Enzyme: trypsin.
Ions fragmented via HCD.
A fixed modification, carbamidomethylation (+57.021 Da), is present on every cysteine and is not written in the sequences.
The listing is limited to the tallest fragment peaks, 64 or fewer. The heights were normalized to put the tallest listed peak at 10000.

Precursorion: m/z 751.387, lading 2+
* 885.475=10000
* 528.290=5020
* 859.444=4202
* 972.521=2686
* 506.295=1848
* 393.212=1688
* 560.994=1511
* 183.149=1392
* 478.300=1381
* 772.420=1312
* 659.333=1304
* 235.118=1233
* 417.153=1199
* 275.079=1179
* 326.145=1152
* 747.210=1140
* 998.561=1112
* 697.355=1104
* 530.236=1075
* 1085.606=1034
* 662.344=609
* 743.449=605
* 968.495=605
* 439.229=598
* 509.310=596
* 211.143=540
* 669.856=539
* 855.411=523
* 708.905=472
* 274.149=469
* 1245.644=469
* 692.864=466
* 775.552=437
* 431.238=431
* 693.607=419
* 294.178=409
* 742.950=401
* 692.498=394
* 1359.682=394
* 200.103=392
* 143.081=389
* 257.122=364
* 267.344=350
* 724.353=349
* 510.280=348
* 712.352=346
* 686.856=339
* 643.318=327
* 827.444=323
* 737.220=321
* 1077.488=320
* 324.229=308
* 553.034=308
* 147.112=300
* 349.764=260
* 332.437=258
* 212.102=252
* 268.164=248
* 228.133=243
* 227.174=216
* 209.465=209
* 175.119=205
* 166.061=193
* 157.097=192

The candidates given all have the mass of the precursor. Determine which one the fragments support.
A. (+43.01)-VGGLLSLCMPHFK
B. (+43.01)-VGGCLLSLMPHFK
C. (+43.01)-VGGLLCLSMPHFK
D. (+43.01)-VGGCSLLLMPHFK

Choice B ((+43.01)-VGGCLLSLMPHFK). Matched fragment ions of the b and y series: 10 for A, 17 for B, 12 for C and 13 for D.

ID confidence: near certain, 99%
Peaks accounted for: 143.081 b1; 147.112 y1; 200.103 b2; 257.122 b3; 275.079 int(GGC); 294.178 y2; 417.153 b4; 431.238 y3; 510.280 y4-H2O; 528.290 y4; 530.236 b5; 643.318 b6; 659.333 y5; 712.352 b7-H2O; 772.420 y6; 859.444 y7; 972.521 y8; 1085.606 y9; 1245.644 y10; 1359.682 y12